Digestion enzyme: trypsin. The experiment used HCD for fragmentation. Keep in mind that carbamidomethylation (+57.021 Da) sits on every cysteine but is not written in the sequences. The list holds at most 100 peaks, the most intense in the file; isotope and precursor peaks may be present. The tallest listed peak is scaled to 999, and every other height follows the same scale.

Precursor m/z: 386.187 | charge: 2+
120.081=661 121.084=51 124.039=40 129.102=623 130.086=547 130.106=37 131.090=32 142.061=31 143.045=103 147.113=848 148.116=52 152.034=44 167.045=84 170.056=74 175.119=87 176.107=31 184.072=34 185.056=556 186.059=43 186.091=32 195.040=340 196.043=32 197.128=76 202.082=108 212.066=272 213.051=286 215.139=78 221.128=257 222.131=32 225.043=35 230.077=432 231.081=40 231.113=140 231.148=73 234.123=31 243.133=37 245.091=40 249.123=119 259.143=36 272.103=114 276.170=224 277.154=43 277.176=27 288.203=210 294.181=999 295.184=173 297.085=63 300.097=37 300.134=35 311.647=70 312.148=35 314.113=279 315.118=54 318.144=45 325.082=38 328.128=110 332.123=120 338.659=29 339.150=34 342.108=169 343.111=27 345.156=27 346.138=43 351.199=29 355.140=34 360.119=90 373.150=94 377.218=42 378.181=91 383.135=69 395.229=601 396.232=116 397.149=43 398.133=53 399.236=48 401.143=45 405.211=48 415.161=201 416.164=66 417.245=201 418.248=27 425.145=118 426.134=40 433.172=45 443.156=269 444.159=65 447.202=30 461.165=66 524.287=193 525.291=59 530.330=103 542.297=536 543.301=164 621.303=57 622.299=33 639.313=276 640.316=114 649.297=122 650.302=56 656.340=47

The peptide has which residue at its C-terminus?
K, that is, lysine.

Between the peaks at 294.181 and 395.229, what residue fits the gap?
The interval measures 101.048 and matches threonine (T), residue mass 101.048.

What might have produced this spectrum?
DNFTFK (confidence 0.99)

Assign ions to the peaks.
y2 294.18
y1 147.11
imm. F 120.08
y1-H2O 129.10
y3 395.23
y1-NH3 130.09
y4 542.30
b2 230.08
b2-NH3 213.05
y5-NH3 639.31
b2-H2O 212.07
int FT-CO 221.13
y2-H2O 276.17
y4-H2O 524.29
y2 iso1 295.18
y4 iso1 543.30
int FT-H2O 231.11
int FT 249.12
y3 iso1 396.23
y5-NH3 iso1 640.32
a2 202.08
b3-NH3 360.12
b4-NH3 461.17
y4-H2O iso1 525.29
y1 iso1 148.12
imm. F iso1 121.08
y5 656.34
y2-NH3 277.15
y3-H2O 377.22
b2 iso1 231.08
y1-H2O iso1 130.11
y1-NH3 iso1 131.09
int FT-CO iso1 222.13
y2-H2O iso1 277.18

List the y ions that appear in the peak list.
y1, y2, y3, y4 and y5.

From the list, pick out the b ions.
b2.

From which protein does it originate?
mRNA export factor RAE1 (RAE1, P78406), residues 253 to 258.